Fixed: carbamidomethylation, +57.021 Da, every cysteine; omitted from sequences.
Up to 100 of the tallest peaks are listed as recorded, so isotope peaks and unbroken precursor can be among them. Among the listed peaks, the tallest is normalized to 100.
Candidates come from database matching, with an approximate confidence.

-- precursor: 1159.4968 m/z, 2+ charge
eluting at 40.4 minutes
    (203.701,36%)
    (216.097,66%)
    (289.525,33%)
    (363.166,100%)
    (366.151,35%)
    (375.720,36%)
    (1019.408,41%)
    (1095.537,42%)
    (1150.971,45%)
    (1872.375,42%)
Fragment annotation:
b2 216.097
b3 363.166
precursor-NH3^2 1150.971
Top hit: TNFMAPGM[Oxidation]EEDRPM[Oxidation]GQIAYGA (less likely); or TNFM[Oxidation]APGM[Oxidation]EEDRPMGQIAYGA (less likely); or TNFM[Oxidation]APGMEEDRPM[Oxidation]GQIAYGA (less likely)
The doubt is over which residue is modified.
Measured neutral mass: 2316.979 Da

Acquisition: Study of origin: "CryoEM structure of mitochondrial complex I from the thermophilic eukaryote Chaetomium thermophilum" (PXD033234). Species: Thermochaetoides thermophila. Conditions of this sample: material: purified mitochondrial complex I. Enzyme: trypsin. Acquisition details: instrument Orbitrap Fusion Lumos, fragmentation HCD.